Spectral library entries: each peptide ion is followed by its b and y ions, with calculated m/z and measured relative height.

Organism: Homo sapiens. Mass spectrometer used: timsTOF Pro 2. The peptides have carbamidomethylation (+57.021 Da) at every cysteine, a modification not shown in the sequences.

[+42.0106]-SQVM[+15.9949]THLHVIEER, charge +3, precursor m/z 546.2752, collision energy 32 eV
428.205	29	b7^2
448.253	57	y7^2
496.735	35	b8^2
546.269	100	b9^2
546.288	55	y4
567.307	26	y9^2
645.357	55	y5
690.359	83	y11^2
742.319	62	b6
782.416	44	y6
855.403	42	b7
895.500	73	y7
1204.614	48	b10

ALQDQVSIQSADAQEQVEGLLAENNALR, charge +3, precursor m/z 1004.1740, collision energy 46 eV
428.214	42	b4
556.273	38	b5
587.326	30	y5
600.323	53	y11^2
655.341	38	b6
716.369	100	y6
742.373	37	b7
787.406	46	y7
855.457	45	b8
900.490	43	y8
983.516	38	b9
1013.574	55	y9
1070.548	16	b10
1070.595	13	y10
1141.585	38	b11
1199.638	54	y11
1298.706	15	y12
1426.765	30	y13

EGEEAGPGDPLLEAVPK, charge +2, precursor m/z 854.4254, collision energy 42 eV
244.166	35	y2
316.114	25	b3
343.234	19	y3
414.271	39	y4
445.157	58	b4
516.194	77	b5
543.314	27	y5
573.215	40	b6
656.398	10	y6
727.289	19	b8
769.482	26	y7
842.316	45	b9
866.535	75	y8
939.369	18	b10
981.562	24	y9
1038.583	15	y10
1052.453	29	b11
1135.636	23	y11
1165.537	17	b12
1192.657	100	y12
1263.694	36	y13
1365.617	33	b14
1392.737	11	y14
1464.685	24	b15

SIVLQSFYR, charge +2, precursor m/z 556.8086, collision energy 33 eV
300.192	67	b3
485.251	54	y3
572.283	89	y4
700.341	89	y5
775.435	41	b7
813.425	100	y6
912.494	29	y7

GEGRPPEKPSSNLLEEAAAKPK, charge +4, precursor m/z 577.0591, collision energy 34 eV
362.175	42	b7^2
372.261	29	y3
400.194	21	b4
443.298	28	y4
478.774	100	y9^2
514.335	28	y5
585.372	44	y6
594.299	28	b6
618.802	72	b12^2
675.344	47	b13^2
714.414	5	y7
723.342	37	b7
843.457	34	y8
851.437	75	b8
860.929	35	b16^2

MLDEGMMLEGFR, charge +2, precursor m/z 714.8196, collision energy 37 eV
379.209	78	y3
621.336	61	y5
677.263	56	b6
752.376	68	y6
808.304	52	b7
883.416	52	y7
940.438	64	y8
1069.480	100	y9
1184.507	62	y10

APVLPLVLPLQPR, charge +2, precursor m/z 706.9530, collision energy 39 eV
268.166	73	b3
381.250	43	b4
591.386	58	b6
610.367	55	y5
723.451	47	y6
822.520	60	y7
935.604	53	y8
1032.656	100	y9
1141.734	7	b11
1145.740	8	y10

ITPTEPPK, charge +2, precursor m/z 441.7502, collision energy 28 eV
244.166	63	y2
341.218	53	y3
571.309	33	y5
668.361	100	y6
769.409	31	y7

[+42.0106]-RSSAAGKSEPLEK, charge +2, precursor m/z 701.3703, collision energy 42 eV
276.155	41	y2
515.257	26	b5
572.279	6	b6
702.367	42	y6
830.462	36	y7
887.483	100	y8
958.520	26	y9
1029.557	48	y10
1116.589	16	y11

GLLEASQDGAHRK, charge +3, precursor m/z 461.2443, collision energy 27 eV
449.728	42	y8^2
485.247	100	y9^2
511.310	37	y4
549.768	70	y10^2
568.331	33	y5
606.310	36	y11^2
683.358	64	y6
811.417	28	y7
898.449	28	y8
969.486	40	y9

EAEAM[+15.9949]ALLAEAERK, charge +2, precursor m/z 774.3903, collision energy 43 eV
401.167	53	b4
503.294	27	y4
548.202	53	b5
619.239	38	b6
632.336	19	y5
703.373	100	y6
732.323	54	b7
816.457	65	y7
845.407	48	b8
929.541	62	y8
1000.579	35	y9
1045.487	40	b10
1147.614	13	y10
1218.651	35	y11

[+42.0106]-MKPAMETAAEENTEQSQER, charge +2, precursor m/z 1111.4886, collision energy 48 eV
601.284	13	b5
730.326	45	b6
831.374	100	b7
877.401	71	y7
1120.487	78	y9
1249.529	72	y10